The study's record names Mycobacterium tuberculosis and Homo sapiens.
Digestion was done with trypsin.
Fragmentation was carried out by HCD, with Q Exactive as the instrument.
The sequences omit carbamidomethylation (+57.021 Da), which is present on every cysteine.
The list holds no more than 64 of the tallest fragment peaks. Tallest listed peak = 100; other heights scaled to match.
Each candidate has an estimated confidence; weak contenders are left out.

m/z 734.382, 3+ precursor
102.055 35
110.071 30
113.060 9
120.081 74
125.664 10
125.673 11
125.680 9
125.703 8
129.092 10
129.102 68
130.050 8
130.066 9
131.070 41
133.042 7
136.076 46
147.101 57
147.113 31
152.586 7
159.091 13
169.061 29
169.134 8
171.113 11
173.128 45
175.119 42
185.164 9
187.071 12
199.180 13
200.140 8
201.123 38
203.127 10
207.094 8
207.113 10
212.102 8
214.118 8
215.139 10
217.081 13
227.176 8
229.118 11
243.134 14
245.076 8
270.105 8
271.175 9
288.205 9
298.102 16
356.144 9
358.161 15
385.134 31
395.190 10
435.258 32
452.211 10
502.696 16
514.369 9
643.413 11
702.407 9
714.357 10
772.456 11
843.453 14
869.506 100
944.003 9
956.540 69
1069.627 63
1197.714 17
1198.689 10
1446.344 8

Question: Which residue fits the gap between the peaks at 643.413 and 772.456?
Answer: The spacing comes out at 129.043. That corresponds to glutamate (E), residue mass 129.043.

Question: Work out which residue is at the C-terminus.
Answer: Arginine [R].

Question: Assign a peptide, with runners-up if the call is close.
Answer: EGESLEDLMKLSPEELLLR
Conf.: almost certain, 99%

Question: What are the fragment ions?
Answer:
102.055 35 a1
110.071 30 unassigned
113.060 9 unassigned
120.081 74 unassigned
125.664 10 unassigned
125.673 11 unassigned
125.680 9 unassigned
125.703 8 unassigned
129.092 10 unassigned
129.102 68 unassigned
130.050 8 unassigned
130.066 9 unassigned
131.070 41 unassigned
133.042 7 unassigned
136.076 46 unassigned
147.101 57 unassigned
147.113 31 unassigned
152.586 7 unassigned
159.091 13 unassigned
169.061 29 b2-H2O
169.134 8 unassigned
171.113 11 unassigned
173.128 45 unassigned
175.119 42 y1
185.164 9 unassigned
187.071 12 b2
199.180 13 unassigned
200.140 8 unassigned
201.123 38 unassigned
203.127 10 unassigned
207.094 8 unassigned
207.113 10 unassigned
212.102 8 unassigned
214.118 8 unassigned
215.139 10 unassigned
217.081 13 unassigned
227.176 8 unassigned
229.118 11 unassigned
243.134 14 unassigned
245.076 8 unassigned
270.105 8 unassigned
271.175 9 y2-NH3
288.205 9 y2
298.102 16 b3-H2O
356.144 9 PEE internal
358.161 15 LED internal
385.134 31 b4-H2O
395.190 10 unassigned
435.258 32 y7++
452.211 10 unassigned
502.696 16 unassigned
514.369 9 y4
643.413 11 y5
702.407 9 unassigned
714.357 10 unassigned
772.456 11 y6
843.453 14 y14++
869.506 100 y7
944.003 9 unassigned
956.540 69 y8
1069.627 63 y9
1197.714 17 y10
1198.689 10 unassigned
1446.344 8 unassigned